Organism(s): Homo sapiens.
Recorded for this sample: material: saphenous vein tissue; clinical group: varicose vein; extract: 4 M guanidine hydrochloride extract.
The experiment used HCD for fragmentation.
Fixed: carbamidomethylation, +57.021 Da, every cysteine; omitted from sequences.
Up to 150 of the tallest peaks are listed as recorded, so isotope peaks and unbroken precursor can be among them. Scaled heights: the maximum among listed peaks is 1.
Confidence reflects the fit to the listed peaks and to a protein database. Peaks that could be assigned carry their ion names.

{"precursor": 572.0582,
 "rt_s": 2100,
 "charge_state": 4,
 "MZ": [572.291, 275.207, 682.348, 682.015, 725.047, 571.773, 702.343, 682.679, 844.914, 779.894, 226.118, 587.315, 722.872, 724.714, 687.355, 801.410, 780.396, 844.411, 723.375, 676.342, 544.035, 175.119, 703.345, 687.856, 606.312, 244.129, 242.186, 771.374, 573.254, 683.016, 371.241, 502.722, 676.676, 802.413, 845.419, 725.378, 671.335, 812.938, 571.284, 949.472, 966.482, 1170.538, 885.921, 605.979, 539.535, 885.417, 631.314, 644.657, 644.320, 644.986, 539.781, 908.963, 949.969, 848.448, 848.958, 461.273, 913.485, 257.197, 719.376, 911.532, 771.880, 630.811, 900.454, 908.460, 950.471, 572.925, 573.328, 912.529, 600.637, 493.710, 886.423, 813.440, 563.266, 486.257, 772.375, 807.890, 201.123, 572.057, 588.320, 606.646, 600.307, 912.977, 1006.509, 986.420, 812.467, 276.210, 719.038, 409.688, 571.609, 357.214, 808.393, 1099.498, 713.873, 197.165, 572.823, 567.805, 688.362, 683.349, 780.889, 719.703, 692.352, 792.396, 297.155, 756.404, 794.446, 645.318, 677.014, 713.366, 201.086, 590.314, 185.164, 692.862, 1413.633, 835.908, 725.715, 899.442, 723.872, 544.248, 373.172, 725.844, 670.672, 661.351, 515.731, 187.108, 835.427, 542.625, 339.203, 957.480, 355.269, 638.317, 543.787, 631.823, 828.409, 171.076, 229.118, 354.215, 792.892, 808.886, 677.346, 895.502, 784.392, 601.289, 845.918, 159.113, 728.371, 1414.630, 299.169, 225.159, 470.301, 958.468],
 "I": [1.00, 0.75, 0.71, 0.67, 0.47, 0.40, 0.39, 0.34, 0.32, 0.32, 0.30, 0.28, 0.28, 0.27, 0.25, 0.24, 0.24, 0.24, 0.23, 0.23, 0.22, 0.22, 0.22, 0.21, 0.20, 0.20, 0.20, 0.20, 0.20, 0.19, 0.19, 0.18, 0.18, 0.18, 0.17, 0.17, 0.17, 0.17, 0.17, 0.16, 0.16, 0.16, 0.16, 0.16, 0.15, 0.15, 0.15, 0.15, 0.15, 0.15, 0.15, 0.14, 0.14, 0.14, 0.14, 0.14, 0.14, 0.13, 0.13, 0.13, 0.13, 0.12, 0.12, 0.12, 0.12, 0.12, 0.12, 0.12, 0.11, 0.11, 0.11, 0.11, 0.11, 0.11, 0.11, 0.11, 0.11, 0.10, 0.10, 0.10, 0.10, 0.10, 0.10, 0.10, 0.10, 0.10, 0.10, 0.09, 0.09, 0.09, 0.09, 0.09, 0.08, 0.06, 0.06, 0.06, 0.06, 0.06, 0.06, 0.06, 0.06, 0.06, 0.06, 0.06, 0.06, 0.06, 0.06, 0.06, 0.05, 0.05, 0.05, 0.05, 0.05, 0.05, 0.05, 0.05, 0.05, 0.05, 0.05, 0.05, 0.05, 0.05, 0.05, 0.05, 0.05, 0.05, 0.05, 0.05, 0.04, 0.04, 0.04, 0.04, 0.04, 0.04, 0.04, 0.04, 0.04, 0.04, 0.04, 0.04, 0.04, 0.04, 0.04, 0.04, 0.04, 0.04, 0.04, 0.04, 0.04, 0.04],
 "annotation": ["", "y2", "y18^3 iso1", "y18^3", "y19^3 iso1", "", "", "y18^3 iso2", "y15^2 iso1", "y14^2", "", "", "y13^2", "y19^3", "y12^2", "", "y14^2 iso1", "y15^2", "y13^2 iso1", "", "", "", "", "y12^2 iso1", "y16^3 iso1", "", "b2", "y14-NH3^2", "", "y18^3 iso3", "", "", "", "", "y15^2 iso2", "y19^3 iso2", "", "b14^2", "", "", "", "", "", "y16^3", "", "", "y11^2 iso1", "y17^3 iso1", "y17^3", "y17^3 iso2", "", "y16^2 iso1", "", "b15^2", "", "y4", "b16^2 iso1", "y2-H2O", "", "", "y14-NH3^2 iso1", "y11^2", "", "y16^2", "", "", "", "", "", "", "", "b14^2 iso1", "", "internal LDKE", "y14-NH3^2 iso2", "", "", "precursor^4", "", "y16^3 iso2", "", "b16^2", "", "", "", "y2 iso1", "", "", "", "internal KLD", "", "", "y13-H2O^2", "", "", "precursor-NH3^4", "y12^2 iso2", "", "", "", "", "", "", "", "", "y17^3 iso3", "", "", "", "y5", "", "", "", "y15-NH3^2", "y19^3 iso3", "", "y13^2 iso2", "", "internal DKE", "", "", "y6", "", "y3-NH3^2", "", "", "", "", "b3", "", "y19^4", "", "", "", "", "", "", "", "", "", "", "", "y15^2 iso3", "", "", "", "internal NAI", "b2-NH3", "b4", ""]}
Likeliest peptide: LKLDKENAIDRAEQAEADKK
Assignment confidence: uncertain
Could also be: LKLDKENALDRAEQAEADKK - uncertain
Mass alone cannot separate the I and L versions.